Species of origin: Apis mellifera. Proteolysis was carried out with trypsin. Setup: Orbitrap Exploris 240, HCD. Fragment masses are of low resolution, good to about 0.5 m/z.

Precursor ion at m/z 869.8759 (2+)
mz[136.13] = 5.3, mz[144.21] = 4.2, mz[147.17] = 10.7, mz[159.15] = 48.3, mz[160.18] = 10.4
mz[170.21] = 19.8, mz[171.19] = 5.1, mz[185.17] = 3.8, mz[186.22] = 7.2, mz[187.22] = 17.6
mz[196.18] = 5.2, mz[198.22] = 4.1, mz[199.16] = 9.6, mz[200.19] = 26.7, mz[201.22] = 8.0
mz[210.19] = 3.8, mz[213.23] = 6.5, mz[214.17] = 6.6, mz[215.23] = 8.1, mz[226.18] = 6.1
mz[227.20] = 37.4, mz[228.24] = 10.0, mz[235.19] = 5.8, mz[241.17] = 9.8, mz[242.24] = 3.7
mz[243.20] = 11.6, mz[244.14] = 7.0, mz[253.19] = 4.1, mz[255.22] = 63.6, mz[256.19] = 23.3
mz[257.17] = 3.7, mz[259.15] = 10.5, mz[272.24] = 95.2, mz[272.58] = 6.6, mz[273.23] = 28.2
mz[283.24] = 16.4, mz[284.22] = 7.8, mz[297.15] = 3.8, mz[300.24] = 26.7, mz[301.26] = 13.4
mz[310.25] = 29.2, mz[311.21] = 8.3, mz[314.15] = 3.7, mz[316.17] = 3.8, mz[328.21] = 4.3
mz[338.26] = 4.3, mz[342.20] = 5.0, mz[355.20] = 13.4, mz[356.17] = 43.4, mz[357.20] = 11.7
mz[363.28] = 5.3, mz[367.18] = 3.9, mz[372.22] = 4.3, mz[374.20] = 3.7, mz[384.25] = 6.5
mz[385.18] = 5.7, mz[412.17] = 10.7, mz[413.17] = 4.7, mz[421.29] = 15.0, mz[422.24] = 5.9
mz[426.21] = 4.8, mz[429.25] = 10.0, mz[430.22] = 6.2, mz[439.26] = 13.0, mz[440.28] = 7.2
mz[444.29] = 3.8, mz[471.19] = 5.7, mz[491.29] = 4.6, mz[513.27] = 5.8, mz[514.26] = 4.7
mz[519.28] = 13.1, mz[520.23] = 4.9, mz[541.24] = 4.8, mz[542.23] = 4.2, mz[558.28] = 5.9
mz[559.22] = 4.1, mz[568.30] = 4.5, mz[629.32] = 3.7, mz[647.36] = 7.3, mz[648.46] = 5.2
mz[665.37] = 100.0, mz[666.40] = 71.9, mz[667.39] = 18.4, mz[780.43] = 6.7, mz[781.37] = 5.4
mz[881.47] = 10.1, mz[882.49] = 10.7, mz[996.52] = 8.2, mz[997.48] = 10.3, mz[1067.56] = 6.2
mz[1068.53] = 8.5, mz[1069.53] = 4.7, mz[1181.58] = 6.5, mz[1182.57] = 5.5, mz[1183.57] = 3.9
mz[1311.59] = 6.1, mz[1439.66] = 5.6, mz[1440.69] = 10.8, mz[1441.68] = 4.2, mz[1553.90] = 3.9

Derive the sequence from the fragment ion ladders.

With a charge of 2+, the precursor at m/z 869.8759 amounts to 1737.737 Da as a neutral molecule.

Reading from the C-terminal end, the y series starts at water plus a proton (19.018):
y1 147.17: +128.15 = K/Q
y2 310.25: +163.08 = Y
y3 439.26: +129.01 = E
y4 568.30: +129.04 = E
y5 665.37: +97.07 = P
y6 780.43: +115.06 = D
y7 881.47: +101.04 = T
y8 996.52: +115.05 = D
y9 1067.56: +71.04 = A
y10 1181.58: +114.02 = N
y12 1439.66: +258.08 = possibly E + E
From the final y ion to the whole peptide (MH+): 299.08 = a gap that may be L/I + W (this step gives no order)

For the b series, read from the N-terminus and start from a proton (1.007):
b2 300.24: +299.23 = a gap that may be L/I + W (this step gives no order)
b3 429.25: +129.01 = E
b4 558.28: +129.03 = E

These steps get as far as [gap 299.23]EENADTDPEEY(K/Q), leaving the gaps open.

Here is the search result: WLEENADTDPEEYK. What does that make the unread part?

299.23 = WL (calculated 299.163)
Calculated mass 1737.737 Da; observed 1737.737 Da.

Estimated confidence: secure, 99%
Peak identities:
- y5, 665.37
- a2, 272.24
- y2, 310.25
- b2, 300.24
- b2-NH3, 283.24
- y3-H2O, 421.29
- y3, 439.26
- y1, 147.17
- y7, 881.47
- b3, 429.25
- y8, 996.52
- y6, 780.43
- y10, 1181.58
- y9, 1067.56
- b4, 558.28
- y12, 1439.66
- y10 isotope, 1182.57
- imm. Y, 136.13
- y4, 568.30